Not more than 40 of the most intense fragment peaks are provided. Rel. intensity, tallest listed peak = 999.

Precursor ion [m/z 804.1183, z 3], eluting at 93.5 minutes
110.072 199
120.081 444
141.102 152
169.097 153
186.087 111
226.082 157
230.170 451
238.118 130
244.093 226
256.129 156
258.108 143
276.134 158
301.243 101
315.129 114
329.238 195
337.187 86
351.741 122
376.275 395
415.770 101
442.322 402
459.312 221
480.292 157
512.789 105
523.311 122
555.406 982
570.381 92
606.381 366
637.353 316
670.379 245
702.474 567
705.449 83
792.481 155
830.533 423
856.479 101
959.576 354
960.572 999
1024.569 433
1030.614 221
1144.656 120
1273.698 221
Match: [TMT6plex]-VLIFQEANEIPASVFM[Oxidation]K[TMT6plex], 0.99
PTMs: a TMT 6/10/11-plex tag on the N-terminus, oxidation on M16 and a TMT 6/10/11-plex tag on K17
Molecular formula: C106[13C]8H182N22[15N]2O30S
Intensity explained: 90%
Cleavages seen: 14 of 16
Protein match: Caveolae associated protein 2 (CAVIN2, A0A9L0RPJ3)
Species: Equus caballus
Measured neutral mass: 2409.333 Da
Labelled peaks: {"y1+": 376.28, "y2+": 523.31, "y3+": 670.38, "y5+": 856.48, "y7+": 1024.57, "y7++": 512.79, "b1+": 329.24, "b2+": 442.32, "b3+": 555.41, "b4+": 702.47, "b5+": 830.53, "b6+": 959.58, "b7+": 1030.61, "b8+": 1144.66, "b9+": 1273.70, "y2-CH4SO+": 459.31, "y3-CH4SO+": 606.38, "y4-CH4SO+": 705.45, "y5-CH4SO+": 792.48, "y7-CH4SO+": 960.57, "a1+": 301.24, "PA-CO internal": 141.10, "PA internal": 169.10, "AN internal": 186.09, "NE-H2O internal": 226.08, "PAS-H2O internal": 238.12, "NE internal": 244.09, "PAS internal": 256.13, "QE internal": 258.11, "FQ internal": 276.13, "EAN internal": 315.13, "immonium F": 120.08, "intact tag": 230.17}

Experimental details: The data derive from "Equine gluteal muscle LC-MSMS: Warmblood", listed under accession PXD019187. Biological source: Equus caballus. Snap-frozen gluteal muscle in RIPA buffer; FASP trypsin digest; C18 desalting; TMT10 labelling, pooled; OFFGEL fractionation into 12 fractions; EASY-nLC 1200 C18 nano-LC; Q Exactive HF-X, top 20 HCD. Sample conditions: strain: Warmblood; material: gluteus medius muscle; mixed groups: myofibrillar myopathy and control horses in one TMT10 set; extract: RIPA buffer protein extract, tryptic peptides. Digestion of the proteins employed trypsin.